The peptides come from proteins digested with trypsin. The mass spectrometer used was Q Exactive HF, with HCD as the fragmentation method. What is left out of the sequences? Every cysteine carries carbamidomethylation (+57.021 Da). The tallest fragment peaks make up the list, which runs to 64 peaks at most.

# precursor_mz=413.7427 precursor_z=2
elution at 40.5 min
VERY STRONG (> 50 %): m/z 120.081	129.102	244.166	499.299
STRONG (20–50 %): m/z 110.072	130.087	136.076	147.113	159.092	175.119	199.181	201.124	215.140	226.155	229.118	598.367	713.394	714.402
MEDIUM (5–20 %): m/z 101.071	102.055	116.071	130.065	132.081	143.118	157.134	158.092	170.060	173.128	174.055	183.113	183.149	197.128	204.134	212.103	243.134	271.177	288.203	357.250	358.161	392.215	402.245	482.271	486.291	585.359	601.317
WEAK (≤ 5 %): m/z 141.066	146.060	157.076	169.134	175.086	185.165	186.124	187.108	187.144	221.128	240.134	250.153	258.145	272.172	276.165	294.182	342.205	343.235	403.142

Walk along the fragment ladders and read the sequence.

With m/z 413.7427 and charge 2+, the precursor has a neutral mass of 825.471 Da.

We read the y series from the C-terminus, starting from water plus a proton (19.018):
y1 175.119: +156.101 = R
y2 288.203: +113.084 = L/I
y3 402.245: +114.042 = N
y4 499.299: +97.054 = P
y5 598.367: +99.068 = V
y6 713.394: +115.027 = D
From the final y ion to the whole peptide (MH+): 113.08 = L/I

Answer: the peptide is LDVPNIR, with calculated mass 825.471 Da. The ladders do not distinguish L from I.

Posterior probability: 99%
Annotation: y1-NH3 at 158.092, y1 at 175.119, a2 at 201.124, b2 at 229.118, y4++ at 250.153, y2-NH3 at 271.177, y2 at 288.203, y3 at 402.245, y4-NH3 at 482.271, y4 at 499.299, y5 at 598.367, y6 at 713.394